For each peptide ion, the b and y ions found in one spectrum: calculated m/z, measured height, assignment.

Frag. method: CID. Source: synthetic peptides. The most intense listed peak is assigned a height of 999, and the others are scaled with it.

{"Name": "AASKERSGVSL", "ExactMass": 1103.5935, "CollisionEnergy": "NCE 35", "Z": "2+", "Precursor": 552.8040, "peaks": [[219.134, 200, "y2"], [230.114, 40, "b3"], [244.129, 20, "b5(2+)"], [318.202, 20, "y3"], [358.208, 40, "b4"], [394.206, 10, "b8(2+)"], [438.251, 190, "y8(2+)"], [443.741, 230, "b9(2+)"], [462.256, 60, "y5"], [481.767, 999, "y9(2+)"], [487.251, 509, "b5"], [517.285, 240, "y10(2+)"], [618.357, 230, "y6"], [643.352, 110, "b6"], [730.384, 70, "b7"], [747.400, 480, "y7"], [787.406, 60, "b8"], [875.495, 80, "y8"], [886.474, 260, "b9"], [962.527, 120, "y9"]]}

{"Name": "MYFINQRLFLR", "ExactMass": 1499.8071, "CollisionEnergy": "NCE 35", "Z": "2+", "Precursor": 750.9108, "peaks": [[288.203, 116, "y2"], [295.111, 463, "b2"], [416.761, 87, "y6(2+)"], [435.271, 275, "y3"], [442.180, 652, "b3"], [473.783, 87, "y7(2+)"], [477.237, 72, "b7(2+)"], [530.325, 130, "y8(2+)"], [533.779, 43, "b8(2+)"], [548.355, 550, "y4"], [555.264, 87, "b4"], [603.859, 246, "y9(2+)"], [607.313, 159, "b9(2+)"], [663.855, 101, "b10(2+)"], [669.307, 159, "b5"], [685.391, 304, "y10(2+)"], [704.457, 203, "y5"], [797.365, 101, "b6"], [832.515, 72, "y6"], [946.558, 145, "y7"], [953.466, 348, "b7"], [1059.642, 58, "y8"], [1066.550, 217, "b8"], [1206.711, 43, "y9"], [1213.619, 348, "b9"], [1326.703, 999, "b10"]]}

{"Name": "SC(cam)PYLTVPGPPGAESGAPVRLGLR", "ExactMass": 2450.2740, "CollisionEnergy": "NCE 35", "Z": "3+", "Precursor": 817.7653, "peaks": [[248.070, 38, "b2"], [458.309, 38, "y4"], [508.186, 38, "b4"], [513.314, 38, "y10(2+)"], [577.836, 19, "y11(2+)"], [621.270, 154, "b5"], [690.391, 77, "y14(2+)"], [722.318, 96, "b6"], [738.918, 403, "y15(2+)"], [767.428, 231, "y16(2+)"], [810.531, 19, "y7"], [865.489, 557, "y18(2+)"], [916.013, 999, "y19(2+)"], [918.439, 38, "b8"], [938.589, 19, "y9"], [972.555, 307, "y20(2+)"], [1025.621, 134, "y10"], [1054.087, 58, "y21(2+)"], [1102.613, 903, "y22(2+)"]]}

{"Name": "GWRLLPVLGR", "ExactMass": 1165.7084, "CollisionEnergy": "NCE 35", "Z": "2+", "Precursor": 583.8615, "peaks": [[175.119, 60, "y1"], [232.140, 40, "y2"], [244.108, 200, "b2"], [271.176, 10, "y5(2+)"], [345.224, 50, "y3"], [362.219, 50, "b6(2+)"], [384.261, 50, "y7(2+)"], [400.209, 290, "b3"], [411.753, 40, "b7(2+)"], [444.293, 30, "y4"], [462.311, 110, "y8(2+)"], [468.295, 80, "b8(2+)"], [496.806, 190, "b9(2+)"], [513.293, 100, "b4"], [541.346, 999, "y5"], [555.351, 120, "y9(2+)"], [626.377, 390, "b5"], [654.430, 470, "y6"], [723.430, 20, "b6"], [767.514, 869, "y7"], [822.498, 350, "b7"], [923.615, 40, "y8"], [935.583, 270, "b8"], [992.604, 370, "b9"]]}

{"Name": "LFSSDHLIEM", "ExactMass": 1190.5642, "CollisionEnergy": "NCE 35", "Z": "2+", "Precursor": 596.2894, "peaks": [[261.160, 569, "b2"], [279.101, 190, "y2"], [348.192, 20, "b3"], [379.181, 20, "y6(2+)"], [392.185, 30, "y3"], [457.243, 60, "b8(2+)"], [505.269, 30, "y4"], [521.764, 290, "b9(2+)"], [539.747, 60, "y9(2+)"], [550.251, 50, "b5"], [642.328, 30, "y5"], [687.310, 30, "b6"], [757.355, 20, "y6"], [800.394, 90, "b7"], [844.387, 40, "y7"], [913.478, 999, "b8"], [931.419, 470, "y8"], [1042.520, 470, "b9"], [1078.487, 20, "y9"]]}

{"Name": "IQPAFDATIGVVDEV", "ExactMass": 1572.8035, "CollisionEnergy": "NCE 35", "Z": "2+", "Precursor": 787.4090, "peaks": [[242.150, 10, "b2"], [339.203, 21, "b3"], [362.156, 104, "y3"], [410.240, 83, "b4"], [461.224, 312, "y4"], [557.308, 250, "b5"], [560.293, 31, "y5"], [617.314, 718, "y6"], [672.335, 156, "b6"], [730.398, 291, "y7"], [743.372, 468, "b7"], [831.446, 323, "y8"], [844.420, 229, "b8"], [902.483, 114, "y9"], [957.504, 999, "b9"], [1014.525, 52, "b10"], [1017.510, 177, "y10"], [1113.594, 697, "b11"], [1164.578, 62, "y11"], [1212.662, 333, "b12"], [1327.689, 42, "b13"], [1332.668, 21, "y13"], [1456.732, 10, "b14"]]}

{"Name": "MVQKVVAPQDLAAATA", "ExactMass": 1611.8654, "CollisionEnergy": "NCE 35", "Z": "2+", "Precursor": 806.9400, "peaks": [[333.177, 10, "y4"], [359.175, 20, "b3"], [404.214, 10, "y5"], [487.270, 40, "b4"], [517.298, 20, "y6"], [586.338, 70, "b5"], [605.337, 20, "b11(2+)"], [627.856, 10, "y13(2+)"], [632.325, 20, "y7"], [640.855, 80, "b12(2+)"], [676.374, 220, "b13(2+)"], [685.407, 759, "b6"], [691.886, 70, "y14(2+)"], [711.892, 430, "b14(2+)"], [741.420, 30, "y15(2+)"], [756.444, 999, "b7"], [760.384, 20, "y8"], [762.416, 679, "b15(2+)"], [853.496, 10, "b8"], [857.436, 809, "y9"], [928.473, 689, "y10"], [981.555, 30, "b9"], [1027.542, 50, "y11"], [1096.582, 40, "b10"], [1126.610, 30, "y12"], [1209.666, 60, "b11"], [1254.705, 10, "y13"], [1280.703, 140, "b12"], [1351.740, 60, "b13"], [1422.777, 20, "b14"]]}

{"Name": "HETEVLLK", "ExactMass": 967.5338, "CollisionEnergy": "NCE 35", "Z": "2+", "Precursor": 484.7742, "peaks": [[147.113, 97, "y1"], [249.103, 290, "b4(2+)"], [260.197, 226, "y2"], [267.109, 516, "b2"], [355.179, 32, "b6(2+)"], [368.156, 161, "b3"], [373.281, 97, "y3"], [411.721, 129, "b7(2+)"], [472.349, 226, "y4"], [497.199, 97, "b4"], [596.267, 290, "b5"], [601.392, 64, "y5"], [702.440, 999, "y6"], [709.352, 612, "b6"], [822.436, 387, "b7"], [831.482, 580, "y7"]]}

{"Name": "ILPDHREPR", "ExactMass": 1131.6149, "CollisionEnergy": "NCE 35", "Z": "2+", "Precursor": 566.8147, "peaks": [[175.119, 57, "y1"], [227.175, 23, "b2"], [272.172, 884, "y2"], [347.691, 999, "y5(2+)"], [401.214, 23, "y3"], [405.204, 23, "y6(2+)"], [453.731, 321, "y7(2+)"], [510.273, 23, "y8(2+)"], [694.374, 57, "y5"], [732.415, 34, "b6"], [861.458, 827, "b7"], [906.454, 34, "y7"]]}

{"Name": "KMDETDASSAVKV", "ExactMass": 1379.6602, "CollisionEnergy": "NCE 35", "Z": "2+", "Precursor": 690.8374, "peaks": [[246.181, 160, "y2"], [260.143, 30, "b2"], [345.250, 50, "y3"], [375.170, 80, "b3"], [396.166, 10, "b7(2+)"], [416.287, 50, "y4"], [483.198, 40, "b9(2+)"], [503.319, 60, "y5"], [504.212, 70, "b4"], [518.716, 20, "b10(2+)"], [561.270, 50, "y11(2+)"], [568.250, 60, "b11(2+)"], [590.351, 90, "y6"], [605.260, 50, "b5"], [626.790, 210, "y12(2+)"], [632.298, 220, "b12(2+)"], [661.388, 280, "y7"], [720.287, 200, "b6"], [776.415, 80, "y8"], [791.324, 70, "b7"], [877.463, 140, "y9"], [878.356, 80, "b8"], [965.388, 50, "b9"], [1006.505, 160, "y10"], [1036.425, 270, "b10"], [1121.532, 250, "y11"], [1135.494, 999, "b11"], [1252.573, 270, "y12"], [1263.589, 20, "b12"]]}

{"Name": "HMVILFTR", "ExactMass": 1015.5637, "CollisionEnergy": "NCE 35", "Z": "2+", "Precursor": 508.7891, "peaks": [[175.119, 30, "y1"], [241.133, 50, "b4(2+)"], [268.663, 10, "y4(2+)"], [269.107, 490, "b2"], [276.167, 30, "y2"], [368.175, 130, "b3"], [371.209, 80, "b6(2+)"], [423.235, 80, "y3"], [481.259, 110, "b4"], [536.319, 120, "y4"], [594.343, 40, "b5"], [649.403, 370, "y5"], [741.412, 20, "b6"], [748.472, 999, "y6"], [842.459, 20, "b7"], [879.512, 330, "y7"]]}

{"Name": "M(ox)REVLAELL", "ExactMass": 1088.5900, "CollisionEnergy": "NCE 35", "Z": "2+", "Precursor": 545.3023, "peaks": [[245.186, 70, "y2"], [374.229, 30, "y3"], [423.213, 200, "b7(2+)"], [445.266, 70, "y4"], [479.755, 999, "b8(2+)"], [532.255, 20, "b4"], [558.350, 10, "y5"], [645.339, 50, "b5"], [716.376, 60, "b6"], [845.419, 250, "b7"], [958.503, 40, "b8"]]}

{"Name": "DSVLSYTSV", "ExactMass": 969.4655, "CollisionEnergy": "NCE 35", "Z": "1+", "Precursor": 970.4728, "peaks": [[302.135, 26, "b3"], [306.166, 26, "y3"], [415.219, 66, "b4"], [469.229, 105, "y4"], [502.251, 210, "b5"], [556.261, 289, "y5"], [665.314, 434, "b6"], [669.345, 329, "y6"], [766.362, 999, "b7"], [768.414, 92, "y7"], [853.394, 815, "b8"], [855.446, 13, "y8"]]}